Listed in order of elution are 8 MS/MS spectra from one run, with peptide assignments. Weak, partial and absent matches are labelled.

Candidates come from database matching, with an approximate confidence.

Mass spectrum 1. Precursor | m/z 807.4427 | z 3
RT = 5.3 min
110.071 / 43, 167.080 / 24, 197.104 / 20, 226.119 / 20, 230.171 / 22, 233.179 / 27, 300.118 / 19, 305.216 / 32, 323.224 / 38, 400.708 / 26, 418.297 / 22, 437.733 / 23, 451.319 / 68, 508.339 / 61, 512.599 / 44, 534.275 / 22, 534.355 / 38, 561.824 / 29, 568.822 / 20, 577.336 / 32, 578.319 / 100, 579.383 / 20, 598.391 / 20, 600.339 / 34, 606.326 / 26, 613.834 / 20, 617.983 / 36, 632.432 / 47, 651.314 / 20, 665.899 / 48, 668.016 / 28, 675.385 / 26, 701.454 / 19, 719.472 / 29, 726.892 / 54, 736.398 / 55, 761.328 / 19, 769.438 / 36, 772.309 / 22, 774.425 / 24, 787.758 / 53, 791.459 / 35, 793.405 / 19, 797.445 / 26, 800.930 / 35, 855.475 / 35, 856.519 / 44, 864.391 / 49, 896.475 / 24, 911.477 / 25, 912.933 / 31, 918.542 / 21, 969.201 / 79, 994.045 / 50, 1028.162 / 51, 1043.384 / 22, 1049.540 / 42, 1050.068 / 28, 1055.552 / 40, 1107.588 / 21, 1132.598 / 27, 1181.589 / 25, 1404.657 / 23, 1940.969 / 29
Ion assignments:
- 451.319: y1
- 418.297: b1
- 632.432: b3
- 719.472: b4
- 856.519: b5
- 578.319: b8(2+)
- 613.834: b9(2+)
- 911.477: b14(2+)
- 534.355: y2-CH4SO
- 791.459: y4-CH4SO
- 701.454: b4-H2O
- 774.425: b12-NH3(2+)
- 300.118: PSD internal
- 110.071: immonium H
- 305.216: tag ion
Putative peptide: [TMTpro]-LTLSHPSDAPQIQEM[Oxidation]K[TMTpro] via the M+1 peak (confidence 0.95)

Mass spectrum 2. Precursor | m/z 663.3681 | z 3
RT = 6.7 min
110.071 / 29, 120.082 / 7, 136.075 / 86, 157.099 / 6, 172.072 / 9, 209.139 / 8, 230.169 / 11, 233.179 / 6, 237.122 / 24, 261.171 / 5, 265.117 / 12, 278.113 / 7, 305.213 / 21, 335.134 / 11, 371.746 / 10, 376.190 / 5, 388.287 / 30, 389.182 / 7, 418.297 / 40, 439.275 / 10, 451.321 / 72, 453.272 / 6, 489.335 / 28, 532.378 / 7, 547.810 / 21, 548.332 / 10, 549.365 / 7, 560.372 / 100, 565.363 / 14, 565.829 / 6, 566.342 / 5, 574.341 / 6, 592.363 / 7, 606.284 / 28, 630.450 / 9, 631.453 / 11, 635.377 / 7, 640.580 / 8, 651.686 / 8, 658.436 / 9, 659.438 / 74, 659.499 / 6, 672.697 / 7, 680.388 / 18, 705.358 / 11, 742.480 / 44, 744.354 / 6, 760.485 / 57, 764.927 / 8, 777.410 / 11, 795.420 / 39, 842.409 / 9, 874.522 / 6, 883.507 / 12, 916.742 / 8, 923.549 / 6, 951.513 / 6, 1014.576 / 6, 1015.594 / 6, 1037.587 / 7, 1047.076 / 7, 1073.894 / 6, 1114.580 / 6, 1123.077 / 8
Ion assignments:
- 451.321: y1
- 565.363: y2
- 680.388: y3
- 795.420: y4
- 951.513: y6
- 418.297: b1
- 489.335: b2
- 560.372: b3
- 659.438: b4
- 760.485: b5
- 923.549: b6
- 1037.587: b7
- 548.332: y2-NH3
- 777.410: y4-H2O
- 742.480: b5-H2O
- 532.378: a3
- 157.099: GV internal
- 172.072: NG internal
- 237.122: TY-CO internal
- 265.117: TY internal
- 278.113: YN internal
- 335.134: YNG internal
- 136.075: immonium Y
- 305.213: tag ion
Putative peptide: [TMTpro]-LAAVTYNGVDN[Deamidated]NK[TMTpro] (confidence 0.90) or [TMTpro]-LAAVTYNGVDNN[Deamidated]K[TMTpro] (confidence 0.05)

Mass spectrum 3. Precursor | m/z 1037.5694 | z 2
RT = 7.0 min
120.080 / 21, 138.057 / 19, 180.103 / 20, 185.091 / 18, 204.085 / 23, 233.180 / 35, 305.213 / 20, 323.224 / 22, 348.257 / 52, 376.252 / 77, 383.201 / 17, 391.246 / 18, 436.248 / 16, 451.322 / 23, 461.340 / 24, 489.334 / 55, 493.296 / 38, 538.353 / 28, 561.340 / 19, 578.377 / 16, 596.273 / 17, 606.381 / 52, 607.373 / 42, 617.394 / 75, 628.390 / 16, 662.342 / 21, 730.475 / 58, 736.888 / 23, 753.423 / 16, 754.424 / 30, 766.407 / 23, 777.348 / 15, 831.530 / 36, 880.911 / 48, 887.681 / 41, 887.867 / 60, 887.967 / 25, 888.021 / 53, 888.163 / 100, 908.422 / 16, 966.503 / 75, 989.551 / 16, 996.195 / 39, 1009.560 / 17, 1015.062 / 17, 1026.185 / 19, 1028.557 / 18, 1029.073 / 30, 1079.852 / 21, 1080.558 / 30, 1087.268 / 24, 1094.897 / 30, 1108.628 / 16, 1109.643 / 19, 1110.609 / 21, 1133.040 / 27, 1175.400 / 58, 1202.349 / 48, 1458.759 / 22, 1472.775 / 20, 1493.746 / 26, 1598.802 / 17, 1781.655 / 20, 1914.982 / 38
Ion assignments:
- 451.322: y1
- 538.353: y2
- 754.424: y4
- 966.503: y6
- 1080.558: y7
- 376.252: b1
- 489.334: b2
- 617.394: b3
- 730.475: b4
- 831.530: b5
- 1108.628: b7
- 607.373: y3-H2O
- 348.257: a1
- 461.340: a2
- 1028.557: prec-H2O(2+)
- 1029.073: prec-NH3(2+)
- 305.213: tag ion
Putative peptide: [TMTpro]-AIQLTYNPDESSK[TMTpro] (confidence 0.99)

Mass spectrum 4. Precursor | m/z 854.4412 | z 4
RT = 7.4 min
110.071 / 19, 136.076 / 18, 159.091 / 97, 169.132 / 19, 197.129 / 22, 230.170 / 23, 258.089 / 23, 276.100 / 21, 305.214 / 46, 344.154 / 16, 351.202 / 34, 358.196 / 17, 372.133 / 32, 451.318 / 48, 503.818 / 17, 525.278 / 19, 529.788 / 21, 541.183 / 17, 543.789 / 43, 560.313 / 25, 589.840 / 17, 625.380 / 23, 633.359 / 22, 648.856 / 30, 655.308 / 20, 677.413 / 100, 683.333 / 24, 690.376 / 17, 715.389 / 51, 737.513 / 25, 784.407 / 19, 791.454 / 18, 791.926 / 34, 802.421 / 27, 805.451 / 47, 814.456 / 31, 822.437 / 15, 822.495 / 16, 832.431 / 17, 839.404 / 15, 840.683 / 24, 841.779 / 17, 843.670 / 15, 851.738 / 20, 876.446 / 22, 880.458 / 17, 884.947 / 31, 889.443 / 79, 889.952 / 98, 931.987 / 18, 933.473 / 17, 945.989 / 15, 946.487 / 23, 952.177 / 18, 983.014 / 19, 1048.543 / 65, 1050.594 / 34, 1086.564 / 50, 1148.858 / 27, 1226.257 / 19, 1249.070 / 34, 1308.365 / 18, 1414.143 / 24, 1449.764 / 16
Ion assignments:
- 451.318: y1
- 677.413: y3
- 791.454: y4
- 1048.543: y6
- 715.389: b3
- 358.196: b3(2+)
- 802.421: b4
- 1086.564: b7
- 543.789: b7(2+)
- 648.856: b9(2+)
- 791.926: b12(2+)
- 884.947: b14(2+)
- 933.473: b15(2+)
- 983.014: b16(2+)
- 560.313: b2-H2O
- 784.407: b4-H2O
- 690.376: b10-H2O(2+)
- 876.446: b14-NH3(2+)
- 169.132: PV-CO internal
- 197.129: PV internal
- 258.089: PC[Carbamidomethyl] internal
- 344.154: TGQG internal
- 372.133: PC[Carbamidomethyl]N internal
- 110.071: immonium H
- 159.091: immonium W
- 305.214: tag ion
Putative peptide: [TMTpro]-C[Carbamidomethyl]LHSVGQPLTGQGEPVSQWPC[Carbamidomethyl]NPEK[TMTpro] via the M+1 peak (confidence 0.90)

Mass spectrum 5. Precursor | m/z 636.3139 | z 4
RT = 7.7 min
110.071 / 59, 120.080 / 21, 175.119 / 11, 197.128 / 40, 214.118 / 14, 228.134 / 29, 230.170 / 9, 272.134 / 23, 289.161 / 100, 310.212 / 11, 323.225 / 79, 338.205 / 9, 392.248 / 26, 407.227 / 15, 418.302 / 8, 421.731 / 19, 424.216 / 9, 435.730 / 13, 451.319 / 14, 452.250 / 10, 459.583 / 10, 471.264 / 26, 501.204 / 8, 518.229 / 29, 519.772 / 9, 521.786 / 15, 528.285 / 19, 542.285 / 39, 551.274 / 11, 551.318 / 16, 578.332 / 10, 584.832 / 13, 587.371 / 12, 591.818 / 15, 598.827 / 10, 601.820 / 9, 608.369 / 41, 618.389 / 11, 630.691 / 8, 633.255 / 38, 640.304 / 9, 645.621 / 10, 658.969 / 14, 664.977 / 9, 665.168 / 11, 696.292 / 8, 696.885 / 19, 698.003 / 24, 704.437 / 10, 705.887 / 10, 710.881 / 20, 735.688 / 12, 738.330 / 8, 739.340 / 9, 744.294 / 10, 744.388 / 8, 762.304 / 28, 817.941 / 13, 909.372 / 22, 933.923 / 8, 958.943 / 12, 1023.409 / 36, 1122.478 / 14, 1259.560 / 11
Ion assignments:
- 175.119: y1
- 289.161: y2
- 518.229: y4
- 633.255: y5
- 762.304: y6
- 909.372: y7
- 1023.409: y8
- 1122.478: y9
- 1259.560: y10
- 738.330: y12(2+)
- 710.881: b10(2+)
- 272.134: y2-NH3
- 501.204: y4-NH3
- 744.294: y6-H2O
- 110.071: immonium H
- 120.080: immonium F
Putative peptide: [TMTpro]-EIINVGHS[Dehydrated]FHVNFEDNDNR (confidence 0.50) or [TMTpro]-E[Dehydrated]IINVGHSFHVNFEDNDNR (confidence 0.30)

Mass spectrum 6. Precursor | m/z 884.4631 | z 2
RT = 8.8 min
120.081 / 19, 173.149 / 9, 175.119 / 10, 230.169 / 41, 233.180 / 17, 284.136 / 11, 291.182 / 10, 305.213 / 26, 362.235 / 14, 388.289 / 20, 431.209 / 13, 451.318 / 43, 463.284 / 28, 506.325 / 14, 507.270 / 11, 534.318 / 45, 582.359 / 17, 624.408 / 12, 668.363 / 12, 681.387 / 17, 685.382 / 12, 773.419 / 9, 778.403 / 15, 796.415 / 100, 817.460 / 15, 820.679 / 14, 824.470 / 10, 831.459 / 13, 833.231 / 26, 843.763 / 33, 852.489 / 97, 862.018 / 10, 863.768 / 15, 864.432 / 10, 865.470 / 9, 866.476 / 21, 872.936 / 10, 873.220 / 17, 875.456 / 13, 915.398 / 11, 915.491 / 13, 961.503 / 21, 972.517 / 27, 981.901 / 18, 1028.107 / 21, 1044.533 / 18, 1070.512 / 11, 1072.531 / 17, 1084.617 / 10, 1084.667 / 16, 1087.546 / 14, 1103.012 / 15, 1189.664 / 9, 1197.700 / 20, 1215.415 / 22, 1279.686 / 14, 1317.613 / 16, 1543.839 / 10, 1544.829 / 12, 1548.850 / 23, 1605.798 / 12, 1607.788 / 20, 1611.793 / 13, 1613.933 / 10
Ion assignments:
- 451.318: y1
- 582.359: y2
- 972.517: y5
- 1087.546: y6
- 362.235: b1
- 463.284: b2
- 534.318: b3
- 681.387: b4
- 796.415: b5
- 1072.531: b7
- 1317.613: b9
- 1070.512: y6-NH3
- 778.403: b5-H2O
- 506.325: a3
- 1044.533: a7
- 875.456: prec-H2O(2+)
- 120.081: immonium F
- 305.213: tag ion
Putative peptide: [TMTpro]-GTAFDFENMK[TMTpro] (confidence 0.99)

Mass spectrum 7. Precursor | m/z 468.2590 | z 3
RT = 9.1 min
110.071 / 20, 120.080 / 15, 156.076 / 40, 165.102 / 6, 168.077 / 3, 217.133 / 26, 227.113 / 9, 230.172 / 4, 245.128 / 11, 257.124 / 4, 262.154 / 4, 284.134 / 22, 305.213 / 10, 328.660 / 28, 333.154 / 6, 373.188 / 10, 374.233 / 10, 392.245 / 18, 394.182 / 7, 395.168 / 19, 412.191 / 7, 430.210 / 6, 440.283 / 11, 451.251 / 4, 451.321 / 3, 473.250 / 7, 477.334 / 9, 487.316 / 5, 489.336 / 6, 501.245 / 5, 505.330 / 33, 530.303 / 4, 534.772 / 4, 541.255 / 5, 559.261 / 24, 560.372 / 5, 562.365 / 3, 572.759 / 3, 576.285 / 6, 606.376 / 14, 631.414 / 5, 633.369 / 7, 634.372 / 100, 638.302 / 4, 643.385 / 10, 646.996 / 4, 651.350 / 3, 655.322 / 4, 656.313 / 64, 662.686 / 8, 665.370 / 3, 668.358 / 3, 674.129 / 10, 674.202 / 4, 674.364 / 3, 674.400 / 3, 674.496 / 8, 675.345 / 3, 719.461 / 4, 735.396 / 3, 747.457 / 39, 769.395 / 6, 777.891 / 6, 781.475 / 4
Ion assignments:
- 156.076: y1
- 227.113: y2
- 284.134: y3
- 412.191: y4
- 559.261: y5
- 656.313: y6
- 328.660: y6(2+)
- 769.395: y7
- 392.245: b1
- 505.330: b2
- 634.372: b3
- 747.457: b4
- 394.182: y4-H2O
- 395.168: y4-NH3
- 487.316: b2-H2O
- 477.334: a2
- 606.376: a3
- 719.461: a4
- 217.133: PF-CO internal
- 245.128: PF internal
- 257.124: QGA internal
- 333.154: FQG internal
- 373.188: PFQ internal
- 430.210: PFQG internal
- 501.245: PFQGA internal
- 110.071: immonium H
- 120.080: immonium F
- 305.213: tag ion
Putative peptide: [TMTpro]-SLELPFQGAH (confidence 0.99)

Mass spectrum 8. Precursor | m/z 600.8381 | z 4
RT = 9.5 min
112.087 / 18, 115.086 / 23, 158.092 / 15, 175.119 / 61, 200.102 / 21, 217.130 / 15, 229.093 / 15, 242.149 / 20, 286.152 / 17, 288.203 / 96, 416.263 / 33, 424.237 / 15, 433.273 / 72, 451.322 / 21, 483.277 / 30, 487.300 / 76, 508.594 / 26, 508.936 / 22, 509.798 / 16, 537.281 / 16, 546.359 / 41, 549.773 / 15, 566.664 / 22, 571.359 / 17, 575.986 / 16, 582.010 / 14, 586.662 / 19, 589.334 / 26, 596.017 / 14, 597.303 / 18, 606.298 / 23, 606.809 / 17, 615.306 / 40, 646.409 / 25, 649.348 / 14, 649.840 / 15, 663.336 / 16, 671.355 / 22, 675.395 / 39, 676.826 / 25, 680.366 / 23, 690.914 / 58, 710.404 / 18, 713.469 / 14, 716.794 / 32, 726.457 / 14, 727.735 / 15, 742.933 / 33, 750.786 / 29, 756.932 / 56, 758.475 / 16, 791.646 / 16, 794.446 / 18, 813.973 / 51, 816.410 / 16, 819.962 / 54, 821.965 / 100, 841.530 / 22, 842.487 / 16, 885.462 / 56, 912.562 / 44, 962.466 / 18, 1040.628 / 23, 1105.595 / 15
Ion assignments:
- 175.119: y1
- 416.263: y3
- 487.300: y4
- 713.469: y6
- 841.530: y7
- 912.562: y8
- 1040.628: y9
- 433.273: b1
- 546.359: b2
- 675.395: b3
- 158.092: y1-NH3
- 286.152: y2-NH3
- 112.087: immonium R-NH3
Putative peptide: [TMTpro]-QLETQNNNLQAQILALQR via the M+1 peak (confidence 0.99)

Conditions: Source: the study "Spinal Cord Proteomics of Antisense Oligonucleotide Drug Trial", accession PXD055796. Taxonomy: Homo sapiens. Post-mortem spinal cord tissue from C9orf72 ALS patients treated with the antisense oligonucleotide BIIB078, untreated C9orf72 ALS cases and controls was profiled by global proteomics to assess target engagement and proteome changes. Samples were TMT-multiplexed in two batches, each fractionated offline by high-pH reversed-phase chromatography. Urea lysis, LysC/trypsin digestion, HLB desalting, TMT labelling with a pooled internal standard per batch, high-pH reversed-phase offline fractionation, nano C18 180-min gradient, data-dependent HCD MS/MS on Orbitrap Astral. Recorded for this sample: run type: fraction series; material: spinal cord tissue; extract: high-pH reversed-phase peptide fraction; fraction: 87. Proteolysis was carried out with trypsin. Instrument: Orbitrap Astral; fragmentation: HCD.